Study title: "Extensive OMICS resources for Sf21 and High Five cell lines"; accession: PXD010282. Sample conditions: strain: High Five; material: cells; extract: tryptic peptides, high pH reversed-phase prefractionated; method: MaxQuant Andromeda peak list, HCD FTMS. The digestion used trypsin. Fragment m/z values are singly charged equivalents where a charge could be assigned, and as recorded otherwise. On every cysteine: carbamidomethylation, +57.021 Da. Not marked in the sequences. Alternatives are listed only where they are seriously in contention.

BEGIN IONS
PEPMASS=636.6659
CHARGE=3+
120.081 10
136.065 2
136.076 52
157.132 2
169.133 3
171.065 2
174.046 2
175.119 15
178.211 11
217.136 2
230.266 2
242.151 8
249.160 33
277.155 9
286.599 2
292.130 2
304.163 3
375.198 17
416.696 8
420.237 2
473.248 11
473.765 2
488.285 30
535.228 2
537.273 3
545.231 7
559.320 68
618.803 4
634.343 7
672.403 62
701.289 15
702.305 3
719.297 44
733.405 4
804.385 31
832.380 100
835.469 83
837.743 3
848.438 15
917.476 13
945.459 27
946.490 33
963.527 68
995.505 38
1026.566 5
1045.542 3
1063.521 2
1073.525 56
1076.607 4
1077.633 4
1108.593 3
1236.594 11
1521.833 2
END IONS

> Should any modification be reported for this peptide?
No modifications to list.

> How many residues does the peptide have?
Residues: 17.

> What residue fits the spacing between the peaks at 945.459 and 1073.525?
The observed gap, 128.066, agrees with the residue mass of glutamine (Q), 128.059.

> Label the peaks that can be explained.
136.08 [imm(Y)], 175.12 [y_1], 242.15 [int LQ], 249.16 [int YL-CO], 277.16 [int YL], 292.13 [int QY], 304.16 [y_2], 375.20 [y_3], 416.70 [b_8²⁺], 488.29 [y_4], 537.27 [b_10²⁺], 545.23 [b_5], 559.32 [y_5], 618.80 [b_11²⁺], 672.40 [y_6], 701.29 [b_7-H2O], 719.30 [b_7], 804.39 [a_8], 832.38 [b_8], 835.47 [y_7], 917.48 [a_9], 945.46 [b_9], 946.49 [y_8-NH3], 963.53 [y_8], 1073.53 [b_10], 1076.61 [y_9], 1236.59 [b_11]

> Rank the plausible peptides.
1) ARDSDSSLLQYLALAER [99%]

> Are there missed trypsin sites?
1 (after R2).

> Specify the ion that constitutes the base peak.
The ion b_8 gives the peak at m/z 832.380; it corresponds to the first 8 residues (ARDSDSSL), charge 1+.

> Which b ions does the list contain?
b5, b7, b8, b9, b10 and b11.

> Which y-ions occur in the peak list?
y1, y2, y3, y4, y5, y6, y7, y8 and y9.